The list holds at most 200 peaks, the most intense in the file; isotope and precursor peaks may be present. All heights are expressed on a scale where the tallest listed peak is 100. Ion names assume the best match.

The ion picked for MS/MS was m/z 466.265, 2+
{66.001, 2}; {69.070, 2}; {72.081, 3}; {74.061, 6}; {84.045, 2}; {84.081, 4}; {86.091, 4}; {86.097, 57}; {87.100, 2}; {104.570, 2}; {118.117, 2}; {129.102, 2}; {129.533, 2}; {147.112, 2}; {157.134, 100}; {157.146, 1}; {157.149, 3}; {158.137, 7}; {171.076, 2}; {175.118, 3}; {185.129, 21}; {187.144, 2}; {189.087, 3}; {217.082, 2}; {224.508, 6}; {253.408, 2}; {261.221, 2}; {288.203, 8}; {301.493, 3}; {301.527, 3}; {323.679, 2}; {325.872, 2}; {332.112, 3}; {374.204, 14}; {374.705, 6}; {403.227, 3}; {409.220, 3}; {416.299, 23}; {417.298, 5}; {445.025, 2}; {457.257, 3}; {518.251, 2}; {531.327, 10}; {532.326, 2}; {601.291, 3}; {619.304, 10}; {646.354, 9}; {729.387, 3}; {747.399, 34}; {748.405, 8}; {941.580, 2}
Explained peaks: 147.112: y(1) +K, 416.299: y(3) +LR, 531.327: y(4) +D, 646.354: y(5) +D, 323.679: y(5)(2+), 747.399: y(6) +T, 374.204: y(6)(2+), 185.129: b(2) +AI, 129.102: y(1)-H2O, 729.387: y(6)-H2O, 157.134: a(2), 457.257: p-H2O(2+), 189.087: int(TD-CO), 217.082: int(TD), 74.061: immonium T, 84.081: immonium K-NH3, 86.097: immonium L/I, 87.100: immonium L/I+i, 158.137: a(2)+i, 374.705: y(6)(2+)+i, 532.326: y(4)+i, 748.405: y(6)+i
Best candidate: AITDDLRK [98%]
PTMs: none
Calculated monoisotopic mass: 930.5134 Da
Taxon: Streptomyces peucetius
Stretches of unproven order: A1-I2, L6-R7

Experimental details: Taxonomy: Streptomyces peucetius subsp. caesius. Protease for the digest: trypsin. How were the spectra acquired? On Q Exactive HF, using HCD.